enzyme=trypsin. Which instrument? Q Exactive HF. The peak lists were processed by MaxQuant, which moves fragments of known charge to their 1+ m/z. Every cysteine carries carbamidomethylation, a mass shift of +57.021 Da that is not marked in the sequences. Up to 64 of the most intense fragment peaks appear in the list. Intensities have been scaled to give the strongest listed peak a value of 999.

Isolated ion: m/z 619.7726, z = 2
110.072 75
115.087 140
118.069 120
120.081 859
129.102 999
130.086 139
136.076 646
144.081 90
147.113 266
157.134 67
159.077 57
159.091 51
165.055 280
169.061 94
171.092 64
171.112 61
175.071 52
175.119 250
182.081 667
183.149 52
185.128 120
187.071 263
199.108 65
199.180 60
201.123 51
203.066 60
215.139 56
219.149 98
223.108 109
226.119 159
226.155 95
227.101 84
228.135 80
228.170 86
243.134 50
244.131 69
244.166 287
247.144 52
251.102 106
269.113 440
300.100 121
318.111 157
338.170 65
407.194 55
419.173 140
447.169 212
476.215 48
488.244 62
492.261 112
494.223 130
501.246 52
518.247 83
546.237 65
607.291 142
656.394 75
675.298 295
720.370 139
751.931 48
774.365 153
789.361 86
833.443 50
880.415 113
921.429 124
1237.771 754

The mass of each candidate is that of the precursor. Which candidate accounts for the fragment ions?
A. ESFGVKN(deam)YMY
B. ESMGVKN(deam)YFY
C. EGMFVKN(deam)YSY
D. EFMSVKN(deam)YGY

Which one? C, EGMFVKN(deam)YSY.

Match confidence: near certain
Assignments: 120.081 (immonium F), 182.081 (y1), 136.076 (immonium Y), 269.113 (y2), 675.298 (y5), 187.071 (b2), 447.169 (b4-H2O), 318.111 (b3), 774.365 (y6), 494.223 (internal KN(deam)YS), 921.429 (y7), 300.100 (b3-H2O), 251.102 (y2-H2O), 219.149 (internal FV-CO), 169.061 (b2-H2O), 789.361 (b7-H2O), 228.170 (internal VK), 244.131 (internal KN(deam)), 546.237 (b5-H2O), 159.077 (a2), 407.194 (internal KN(deam)Y), 247.144 (internal FV)